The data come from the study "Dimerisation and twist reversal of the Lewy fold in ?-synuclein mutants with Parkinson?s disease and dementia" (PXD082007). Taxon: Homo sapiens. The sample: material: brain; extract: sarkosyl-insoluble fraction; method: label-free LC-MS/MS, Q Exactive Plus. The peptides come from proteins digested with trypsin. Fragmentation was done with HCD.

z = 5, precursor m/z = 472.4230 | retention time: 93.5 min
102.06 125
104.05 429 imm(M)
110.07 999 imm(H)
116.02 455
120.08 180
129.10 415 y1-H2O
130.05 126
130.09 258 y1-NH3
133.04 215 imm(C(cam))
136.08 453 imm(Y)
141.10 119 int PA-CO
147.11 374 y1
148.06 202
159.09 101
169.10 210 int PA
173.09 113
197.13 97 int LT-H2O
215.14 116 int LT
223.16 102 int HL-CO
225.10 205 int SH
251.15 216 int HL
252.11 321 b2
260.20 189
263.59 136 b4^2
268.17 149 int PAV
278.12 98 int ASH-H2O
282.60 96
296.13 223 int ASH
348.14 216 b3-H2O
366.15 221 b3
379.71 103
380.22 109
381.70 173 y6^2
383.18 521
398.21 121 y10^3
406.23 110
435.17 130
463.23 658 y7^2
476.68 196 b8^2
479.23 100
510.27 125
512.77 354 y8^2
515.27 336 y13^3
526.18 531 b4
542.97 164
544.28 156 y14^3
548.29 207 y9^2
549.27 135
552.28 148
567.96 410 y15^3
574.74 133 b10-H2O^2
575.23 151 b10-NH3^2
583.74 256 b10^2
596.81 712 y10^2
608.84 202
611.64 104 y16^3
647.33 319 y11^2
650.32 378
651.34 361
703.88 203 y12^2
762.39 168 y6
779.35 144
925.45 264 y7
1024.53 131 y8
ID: HNNC[Carbamidomethyl]MASHLTPAVYARLC[Carbamidomethyl]DK
Estimated confidence: near certain, 99%
PTMs: carbamidomethylation on C4 and carbamidomethylation on C18 | Chemical formula: C98H156N32O30S3 | Bonds covered: 14 of 19 | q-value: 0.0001 | Species: Homo sapiens | Measured neutral mass: 2357.079 Da | Residues the ladder does not order: H1-N2, A15-D19